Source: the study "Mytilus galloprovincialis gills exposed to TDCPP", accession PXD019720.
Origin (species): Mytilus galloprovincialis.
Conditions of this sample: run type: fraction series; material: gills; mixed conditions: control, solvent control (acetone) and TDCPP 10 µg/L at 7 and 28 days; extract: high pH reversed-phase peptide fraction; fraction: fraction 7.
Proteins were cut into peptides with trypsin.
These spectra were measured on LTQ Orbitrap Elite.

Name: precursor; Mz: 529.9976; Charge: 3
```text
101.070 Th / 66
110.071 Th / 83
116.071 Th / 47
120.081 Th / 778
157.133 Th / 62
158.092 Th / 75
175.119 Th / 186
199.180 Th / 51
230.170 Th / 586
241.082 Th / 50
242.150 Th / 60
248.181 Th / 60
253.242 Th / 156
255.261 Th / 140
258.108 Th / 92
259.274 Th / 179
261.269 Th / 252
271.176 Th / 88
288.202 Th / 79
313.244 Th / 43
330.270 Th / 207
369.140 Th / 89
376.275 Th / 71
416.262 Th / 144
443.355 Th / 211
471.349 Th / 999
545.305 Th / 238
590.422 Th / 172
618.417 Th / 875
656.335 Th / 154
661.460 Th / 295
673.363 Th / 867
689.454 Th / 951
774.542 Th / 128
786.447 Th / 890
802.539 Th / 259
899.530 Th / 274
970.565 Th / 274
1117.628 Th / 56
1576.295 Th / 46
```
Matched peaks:
175.12  y1
288.20  y2
416.26  y3
545.31  y4
673.36  y5
786.45  y6
899.53  y7
970.57  y8
1117.63  y9
471.35  b2
618.42  b3
689.45  b4
802.54  b5
158.09  y1-NH3
271.18  y2-NH3
656.34  y5-NH3
330.27  a1
443.36  a2
590.42  a3
661.46  a4
774.54  a5
242.15  int. IQ
258.11  int. QE
101.07  imm(Q)
120.08  imm(F)
230.17  whole tag
Proposed sequence: K(+229.16)LFAIIQEQLR
Est. probability: 0.95
Competing matches: none in contention
Precursor mass error: -0.1 ppm | Matched intensity: 87% | Bond coverage: 9 of 10